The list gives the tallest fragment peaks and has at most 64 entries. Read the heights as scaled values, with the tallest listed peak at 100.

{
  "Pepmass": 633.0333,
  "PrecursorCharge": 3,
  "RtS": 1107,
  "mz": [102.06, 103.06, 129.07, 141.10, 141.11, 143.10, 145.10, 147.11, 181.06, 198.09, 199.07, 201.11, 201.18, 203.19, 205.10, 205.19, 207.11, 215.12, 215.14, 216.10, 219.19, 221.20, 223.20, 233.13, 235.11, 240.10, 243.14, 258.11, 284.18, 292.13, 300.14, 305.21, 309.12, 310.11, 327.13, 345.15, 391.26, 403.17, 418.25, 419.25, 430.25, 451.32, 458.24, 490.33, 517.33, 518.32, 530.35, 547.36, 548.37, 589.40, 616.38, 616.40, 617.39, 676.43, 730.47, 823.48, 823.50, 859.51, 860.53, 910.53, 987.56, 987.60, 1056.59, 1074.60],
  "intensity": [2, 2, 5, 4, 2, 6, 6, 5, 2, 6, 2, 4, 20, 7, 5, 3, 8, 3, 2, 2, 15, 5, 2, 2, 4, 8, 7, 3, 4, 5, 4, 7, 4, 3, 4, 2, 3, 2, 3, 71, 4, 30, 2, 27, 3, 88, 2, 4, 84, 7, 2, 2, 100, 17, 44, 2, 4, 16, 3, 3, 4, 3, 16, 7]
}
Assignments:
451.32,y1
548.37,y2
676.43,y4
910.53,y6
419.25,b1
518.32,b2
617.39,b3
730.47,b4
859.51,b5
1074.60,b7
1056.59,b7-H2O
391.26,a1
490.33,a2
589.40,a3
129.07,int GA
205.10,int FG
207.11,int SF-CO
216.10,int QS
235.11,int SF
305.21,tag ion
First choice: [iTRAQ8plex]-NVVIEQSFGAPK[iTRAQ8plex] (confidence 0.99)
Theoretical neutral mass: 1896.0930 Da | Precursor error: -7.9 ppm | Cleavages seen: 10 of 11 | Observed mass: 1896.078 Da

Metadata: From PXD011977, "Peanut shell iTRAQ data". Sample source (organism): Arachis hypogaea. Sample conditions: run type: fraction series; material: shell; extract: high-pH reversed-phase peptide fraction; itraq channels: mixed treatment conditions. Digestion was done with trypsin. Measured on TripleTOF 5600.